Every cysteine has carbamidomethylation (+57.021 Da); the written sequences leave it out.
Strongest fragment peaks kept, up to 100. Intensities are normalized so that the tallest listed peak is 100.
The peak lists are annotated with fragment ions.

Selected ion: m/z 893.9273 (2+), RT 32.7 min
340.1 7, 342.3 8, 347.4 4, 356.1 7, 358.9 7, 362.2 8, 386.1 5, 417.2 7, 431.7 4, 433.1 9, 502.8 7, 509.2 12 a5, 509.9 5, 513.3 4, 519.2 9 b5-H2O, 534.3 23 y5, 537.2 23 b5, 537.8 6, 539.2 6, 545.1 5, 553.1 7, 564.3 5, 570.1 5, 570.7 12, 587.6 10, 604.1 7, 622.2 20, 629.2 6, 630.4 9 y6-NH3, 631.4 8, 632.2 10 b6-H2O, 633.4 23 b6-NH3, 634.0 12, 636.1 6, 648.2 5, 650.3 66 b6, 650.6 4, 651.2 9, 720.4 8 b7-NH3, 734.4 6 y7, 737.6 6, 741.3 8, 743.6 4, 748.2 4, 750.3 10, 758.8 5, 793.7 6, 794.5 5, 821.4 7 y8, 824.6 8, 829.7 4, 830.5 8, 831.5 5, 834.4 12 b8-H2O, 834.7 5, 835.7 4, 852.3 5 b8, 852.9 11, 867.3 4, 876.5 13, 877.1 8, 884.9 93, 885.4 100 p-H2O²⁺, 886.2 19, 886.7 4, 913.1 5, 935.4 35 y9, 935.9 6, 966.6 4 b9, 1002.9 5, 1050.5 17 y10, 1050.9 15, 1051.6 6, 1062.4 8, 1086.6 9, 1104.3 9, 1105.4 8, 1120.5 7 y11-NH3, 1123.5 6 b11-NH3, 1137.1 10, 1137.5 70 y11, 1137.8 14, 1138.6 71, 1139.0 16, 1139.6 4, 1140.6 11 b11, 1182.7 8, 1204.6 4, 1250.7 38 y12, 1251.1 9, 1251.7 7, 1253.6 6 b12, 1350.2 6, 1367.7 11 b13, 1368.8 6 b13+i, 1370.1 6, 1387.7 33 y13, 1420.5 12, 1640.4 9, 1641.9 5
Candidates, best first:
1) EAAQHISDNSSINSSVK (high, 99%)
Molecular formula: C72H119N23O30; Calculated monoisotopic mass: 1785.8493 Da; Precursor mass error: -5.2 ppm; Intensity explained: 44%; Bonds covered: 10 of 16; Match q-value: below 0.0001; Source protein: NAD(P)(+)--arginine ADP-ribosyltransferase (AB1Y20_013272, A0AB34IL50); Organism: Prymnesium parvum

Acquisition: This one is from Prymnesium parvum. Recorded for this sample: strain: 12B1; material: lyophilized cell pellet; extract: tryptic peptides (urea/SDS lysate). Peptides were generated by digestion with trypsin. Instrument: Orbitrap Fusion, CID. Low-resolution MS/MS; allow 0.5 m/z on fragment masses.